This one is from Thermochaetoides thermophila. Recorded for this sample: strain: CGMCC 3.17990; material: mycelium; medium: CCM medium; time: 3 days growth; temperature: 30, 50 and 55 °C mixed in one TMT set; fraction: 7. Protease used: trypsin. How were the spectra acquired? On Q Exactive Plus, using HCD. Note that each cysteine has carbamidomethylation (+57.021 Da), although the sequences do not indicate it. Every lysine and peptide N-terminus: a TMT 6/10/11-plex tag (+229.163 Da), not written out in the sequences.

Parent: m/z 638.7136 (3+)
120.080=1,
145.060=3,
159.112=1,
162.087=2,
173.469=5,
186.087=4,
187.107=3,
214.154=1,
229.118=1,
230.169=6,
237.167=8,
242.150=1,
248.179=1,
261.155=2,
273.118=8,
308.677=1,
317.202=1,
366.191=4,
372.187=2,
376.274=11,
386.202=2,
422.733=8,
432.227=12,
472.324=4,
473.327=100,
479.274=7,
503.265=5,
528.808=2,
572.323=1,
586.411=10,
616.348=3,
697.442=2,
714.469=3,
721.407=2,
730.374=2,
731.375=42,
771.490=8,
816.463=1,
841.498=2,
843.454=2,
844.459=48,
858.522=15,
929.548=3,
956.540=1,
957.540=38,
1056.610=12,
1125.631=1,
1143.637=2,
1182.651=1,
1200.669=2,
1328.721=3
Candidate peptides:
1. SN[+0.9840]AIDLLVSGQLPK 99%
Mods: deamidation on N2
Calculated mass: 1913.1239 Da
Matched intensity: 89%
Peaks accounted for: 145.060 SG internal, 159.112 VS-CO internal, 186.087 GQ internal, 187.107 VS internal, 214.154 QL-CO internal, 229.118 ID internal, 230.169 whole tag, 237.167 y2^2+, 242.150 QL internal, 273.118 SGQ internal, 317.202 b1, 372.187 VSGQ internal, 376.274 y1, 386.202 SGQL internal, 432.227 b2, 473.327 y2, 503.265 b3, 586.411 y3, 616.348 b4, 697.442 y4-NH3, 714.469 y4, 731.375 b5, 771.490 y5, 816.463 a6, 841.498 y6-NH3, 844.459 b6, 858.522 y6, 929.548 a7, 957.540 b7, 1056.610 b8, 1125.631 b9-H2O, 1143.637 b9, 1182.651 b10-H2O, 1200.669 b10, 1328.721 b11